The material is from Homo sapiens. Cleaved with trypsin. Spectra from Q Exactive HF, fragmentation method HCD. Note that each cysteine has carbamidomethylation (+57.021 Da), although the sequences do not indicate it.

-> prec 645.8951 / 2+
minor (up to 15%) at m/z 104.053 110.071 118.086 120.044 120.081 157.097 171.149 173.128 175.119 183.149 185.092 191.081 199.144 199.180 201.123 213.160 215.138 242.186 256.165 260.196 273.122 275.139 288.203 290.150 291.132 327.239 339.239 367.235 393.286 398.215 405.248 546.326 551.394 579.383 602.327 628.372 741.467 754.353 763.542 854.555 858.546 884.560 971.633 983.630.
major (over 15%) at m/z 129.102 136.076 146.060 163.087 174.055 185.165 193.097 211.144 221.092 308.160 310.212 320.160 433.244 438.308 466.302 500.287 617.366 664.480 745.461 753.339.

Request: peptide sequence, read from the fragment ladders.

The precursor sits at m/z 645.8951 with charge 2+, so the neutral mass is 1289.776 Da.

Reading the y ions from the C-terminus, with water plus a proton (19.018) as the start:
y1 118.086: +99.068 = V
y2 308.160: +190.074 = W(+3.99)
y ion 617.366: +309.206 = a stretch that the mass alone does not identify
y ion 745.461: +128.095 = K
y ion 858.546: +113.085 = L/I
y ion 971.633: +113.087 = L/I
From the end of the y ladder to the whole peptide (MH+): 319.15 = maybe R + Y; order not shown

The b ions, taken from the N-terminus, build up from a proton (1.007):
b2 221.092: +220.085 = maybe G + Y; order not shown
b3 320.160: +99.068 = V
b4 433.244: +113.084 = L/I
b5 546.326: +113.082 = L/I
b ion 884.560: +338.234 = a stretch that the mass alone does not identify
b ion 983.630: +99.070 = V
From the end of the b ladder to the whole peptide (MH+, less water): 289.14 = a stretch that the mass alone does not identify

From b 884.560, y 617.366 and the neutral mass: 210.14 = maybe L/I + P; order not shown

These steps get as far as {220.085}VLLK{210.14}VW(+3.99)V, leaving the gaps open. I and L are not distinguished.

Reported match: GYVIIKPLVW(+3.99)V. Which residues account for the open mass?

Gap 220.085 -> GY (220.085)
Gap 210.14 -> PL (210.137)
The whole peptide comes to 1289.775 Da, against 1289.776 measured.

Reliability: fairly high, 90%
Peak identities:
ion	m/z
y1	118.086
Imm-Y	136.076
int(PL-CO)	183.149
int(VI-CO)	185.165
a2	193.097
int(PL)	211.144
int(VI)	213.160
b2	221.092
int(IK)	242.186
y2-H2O	290.150
y2	308.160
int(PLV)	310.212
b3	320.160
int(IKP)	339.239
a4	405.248
b4	433.244
int(KPLV)	438.308
int(PLVW(+3.99))	500.287
b5	546.326
y5	617.366
y6	745.461
y7	858.546
b8	884.560
y8	971.633
b9	983.630